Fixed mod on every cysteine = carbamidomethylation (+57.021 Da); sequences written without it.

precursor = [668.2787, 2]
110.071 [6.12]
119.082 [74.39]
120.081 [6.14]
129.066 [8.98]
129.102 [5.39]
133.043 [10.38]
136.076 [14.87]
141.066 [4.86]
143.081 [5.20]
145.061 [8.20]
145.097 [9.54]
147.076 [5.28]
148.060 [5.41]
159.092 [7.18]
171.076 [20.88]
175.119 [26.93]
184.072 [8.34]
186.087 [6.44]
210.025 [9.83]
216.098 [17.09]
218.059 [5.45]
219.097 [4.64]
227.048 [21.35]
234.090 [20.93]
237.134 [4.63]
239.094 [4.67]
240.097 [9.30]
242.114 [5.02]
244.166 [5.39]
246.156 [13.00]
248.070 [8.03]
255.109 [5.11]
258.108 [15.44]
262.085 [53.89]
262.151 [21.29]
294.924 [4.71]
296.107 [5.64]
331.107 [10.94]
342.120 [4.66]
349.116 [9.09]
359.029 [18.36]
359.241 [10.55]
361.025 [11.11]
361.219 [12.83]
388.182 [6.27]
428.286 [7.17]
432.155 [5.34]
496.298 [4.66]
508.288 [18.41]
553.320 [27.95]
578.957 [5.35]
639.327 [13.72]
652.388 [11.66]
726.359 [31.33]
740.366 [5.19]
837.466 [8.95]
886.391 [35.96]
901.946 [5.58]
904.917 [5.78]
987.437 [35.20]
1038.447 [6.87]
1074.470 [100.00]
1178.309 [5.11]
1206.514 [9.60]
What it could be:
  TCSTCSMFVSR 99%
Matched intensity: 47% | Protein's organism: Phaffia rhodozyma | Neutral mass: 1334.543 Da | Stretches of unproven order: T1-C2
Ion assignments:
110.071 [6.12] <?>
119.082 [74.39] <?>
120.081 [6.14] <F immonium>
129.066 [8.98] <?>
129.102 [5.39] <?>
133.043 [10.38] <C(cam) immonium>
136.076 [14.87] <?>
141.066 [4.86] <?>
143.081 [5.20] <?>
145.061 [8.20] <?>
145.097 [9.54] <?>
147.076 [5.28] <?>
148.060 [5.41] <?>
159.092 [7.18] <?>
171.076 [20.88] <?>
175.119 [26.93] <y1>
184.072 [8.34] <?>
186.087 [6.44] <?>
210.025 [9.83] <?>
216.098 [17.09] <?>
218.059 [5.45] <?>
219.097 [4.64] <?>
227.048 [21.35] <?>
234.090 [20.93] <a2>
237.134 [4.63] <?>
239.094 [4.67] <?>
240.097 [9.30] <?>
242.114 [5.02] <?>
244.166 [5.39] <?>
246.156 [13.00] <?>
248.070 [8.03] <internal CS>
255.109 [5.11] <?>
258.108 [15.44] <?>
262.085 [53.89] <b2>
262.151 [21.29] <y2>
294.924 [4.71] <?>
296.107 [5.64] <?>
331.107 [10.94] <b3-H2O>
342.120 [4.66] <?>
349.116 [9.09] <b3>
359.029 [18.36] <?>
359.241 [10.55] <?>
361.025 [11.11] <?>
361.219 [12.83] <y3>
388.182 [6.27] <?>
428.286 [7.17] <?>
432.155 [5.34] <b4-H2O>
496.298 [4.66] <?>
508.288 [18.41] <y4>
553.320 [27.95] <?>
578.957 [5.35] <?>
639.327 [13.72] <y5>
652.388 [11.66] <?>
726.359 [31.33] <y6>
740.366 [5.19] <?>
837.466 [8.95] <?>
886.391 [35.96] <y7>
901.946 [5.58] <?>
904.917 [5.78] <?>
987.437 [35.20] <y8>
1038.447 [6.87] <?>
1074.470 [100.00] <y9>
1178.309 [5.11] <?>
1206.514 [9.60] <?>

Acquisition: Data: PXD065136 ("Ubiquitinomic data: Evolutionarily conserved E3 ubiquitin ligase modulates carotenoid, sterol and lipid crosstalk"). Material from Phaffia rhodozyma was analysed. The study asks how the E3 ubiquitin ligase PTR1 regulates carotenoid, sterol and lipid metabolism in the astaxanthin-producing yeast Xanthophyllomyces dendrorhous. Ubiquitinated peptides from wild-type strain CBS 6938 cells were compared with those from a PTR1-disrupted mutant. Recorded for this sample: strain: CBS 6938; material: cells; time: 12 h culture; extract: K-ε-GG ubiquitin remnant peptide enrichment. The digestion used trypsin. Which instrument and fragmentation? Q Exactive HF-X and HCD.